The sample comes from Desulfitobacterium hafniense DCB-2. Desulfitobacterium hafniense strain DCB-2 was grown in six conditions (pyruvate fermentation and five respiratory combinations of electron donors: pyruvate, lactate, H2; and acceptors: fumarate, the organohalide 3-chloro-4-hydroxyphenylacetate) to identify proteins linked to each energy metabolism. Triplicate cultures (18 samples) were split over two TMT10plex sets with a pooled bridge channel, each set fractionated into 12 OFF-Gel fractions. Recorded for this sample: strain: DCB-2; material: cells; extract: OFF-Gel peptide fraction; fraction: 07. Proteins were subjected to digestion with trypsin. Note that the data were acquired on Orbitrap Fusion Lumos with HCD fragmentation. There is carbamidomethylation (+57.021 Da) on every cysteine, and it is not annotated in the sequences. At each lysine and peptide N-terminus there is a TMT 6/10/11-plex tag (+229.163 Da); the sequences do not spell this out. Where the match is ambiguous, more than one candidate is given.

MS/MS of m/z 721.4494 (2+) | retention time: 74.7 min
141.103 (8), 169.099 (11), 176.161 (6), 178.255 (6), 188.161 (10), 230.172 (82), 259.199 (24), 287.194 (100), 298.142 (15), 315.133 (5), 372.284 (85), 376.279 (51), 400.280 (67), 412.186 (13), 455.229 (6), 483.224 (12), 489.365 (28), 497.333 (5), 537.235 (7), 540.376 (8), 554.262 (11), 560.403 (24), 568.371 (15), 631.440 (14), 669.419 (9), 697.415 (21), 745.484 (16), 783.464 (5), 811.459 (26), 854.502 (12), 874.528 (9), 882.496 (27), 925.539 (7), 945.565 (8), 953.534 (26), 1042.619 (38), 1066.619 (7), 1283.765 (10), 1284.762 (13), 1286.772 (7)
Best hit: GLPAENAAIK, almost certain
PTMs: only the fixed ones
Elemental formula: C59[13C]8H114N14[15N]2O18
Calculated mass: 1440.8706 Da
Mass error: +9.5 ppm
Matched intensity: 92%
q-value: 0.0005
Observed mass: 1440.884 Da
Peptide ends: one end was not made by the enzyme
Fragment annotation:
141.103 internal-PA-CO
169.099 internal-PA
230.172 intact tag
259.199 a1
287.194 b1
298.142 internal-PAE
315.133 internal-AEN
372.284 a2
376.279 y1
400.280 b2
412.186 internal-PAEN
483.224 internal-PAENA
489.365 y2
497.333 b3
540.376 a4
554.262 internal-PAENAA
560.403 y3
568.371 b4
631.440 y4
669.419 a5
697.415 b5
745.484 y5
783.464 a6
811.459 b6
854.502 a7
874.528 y6
882.496 b7
925.539 a8
945.565 y7
953.534 b8
1042.619 y8
1066.619 b9